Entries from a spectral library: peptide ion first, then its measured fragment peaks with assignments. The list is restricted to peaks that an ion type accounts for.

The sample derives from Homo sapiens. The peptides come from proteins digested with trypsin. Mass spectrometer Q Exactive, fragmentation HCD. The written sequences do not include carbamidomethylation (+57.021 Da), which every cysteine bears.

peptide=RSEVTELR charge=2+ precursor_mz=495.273
102.056, 22 (immonium E); 112.087, 10 (immonium R-NH3); 157.109, 8 (y1-H2O+)
158.093, 15 (y1-NH3+); 175.119, 54 (y1+); 227.114, 19 (b2-NH3+)
244.141, 8 (b2+); 271.177, 13 (y2-NH3+); 288.203, 100 (y2+)
373.183, 13 (b3+); 472.251, 47 (b4+); 486.268, 28 (parent-H2O++)
486.760, 54 (parent-NH3++); 573.300, 9 (b5+); 617.365, 11 (y5+)
674.347, 30 (a6+); 685.316, 13 (b6-NH3+); 702.343, 87 (b6+)
746.408, 8 (y6+); 787.431, 13 (a7+); 815.427, 26 (b7+)
833.439, 30 (y7+)
P(correct): 99%

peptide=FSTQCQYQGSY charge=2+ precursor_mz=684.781
101.072, 19 (immonium Q); 117.066, 7 (GS-CO internal); 120.081, 49 (immonium F)
133.043, 7 (immonium C(cam)); 136.076, 97 (immonium Y); 145.061, 8 (GS internal)
182.081, 100 (y1+); 186.088, 7 (QG internal); 207.113, 14 (a2+)
217.097, 7 (b2-H2O+); 230.114, 12 (TQ internal); 235.108, 9 (b2+)
269.113, 35 (y2+); 289.097, 27 (QC internal); 292.129, 22 (QY internal)
308.124, 11 (y3-H2O+); 318.145, 10 (b3-H2O+); 326.135, 7 (y3+)
436.184, 14 (y4-H2O+); 452.160, 11 (CQY internal); 752.304, 13 (b6+)
P(correct): 99%